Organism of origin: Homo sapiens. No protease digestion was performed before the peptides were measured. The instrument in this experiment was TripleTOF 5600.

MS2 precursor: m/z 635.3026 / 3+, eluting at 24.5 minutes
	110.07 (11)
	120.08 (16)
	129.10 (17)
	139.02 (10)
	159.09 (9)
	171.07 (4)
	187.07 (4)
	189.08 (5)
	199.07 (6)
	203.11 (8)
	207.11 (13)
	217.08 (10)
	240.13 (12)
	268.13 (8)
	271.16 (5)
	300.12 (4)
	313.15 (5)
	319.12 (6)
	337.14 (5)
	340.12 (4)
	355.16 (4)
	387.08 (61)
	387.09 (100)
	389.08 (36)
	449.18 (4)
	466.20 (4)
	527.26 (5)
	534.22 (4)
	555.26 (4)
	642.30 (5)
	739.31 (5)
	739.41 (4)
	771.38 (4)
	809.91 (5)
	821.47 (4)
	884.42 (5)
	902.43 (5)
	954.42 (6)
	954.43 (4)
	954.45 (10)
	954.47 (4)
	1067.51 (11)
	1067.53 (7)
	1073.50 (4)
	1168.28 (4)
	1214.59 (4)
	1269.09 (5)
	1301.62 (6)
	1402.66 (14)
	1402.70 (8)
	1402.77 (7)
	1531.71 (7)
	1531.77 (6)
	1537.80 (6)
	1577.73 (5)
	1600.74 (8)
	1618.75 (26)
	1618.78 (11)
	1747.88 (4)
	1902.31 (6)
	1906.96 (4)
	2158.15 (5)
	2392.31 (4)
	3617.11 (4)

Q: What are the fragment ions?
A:
- 110.07: immonium H
- 120.08: immonium F
- 187.07: b2+
- 268.13: b3-H2O+
- 313.15: y2+
- 340.12: int(SDH)
- 355.16: b4-H2O+
- 642.30: y11-H2O++
- 739.31: y6+
- 954.43: y8+
- 1067.51: y9+
- 1214.59: y10+
- 1301.62: y11+
- 1402.66: y12+
- 1531.71: y13+
- 1600.74: y14-H2O+
- 1618.75: y14+

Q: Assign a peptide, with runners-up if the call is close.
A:
#1 EGVSETSFLSKSDHSFF, confident

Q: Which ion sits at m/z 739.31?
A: m/z 739.31 corresponds to y6+, i.e. the last 6 residues (SDHSFF), charge 1+.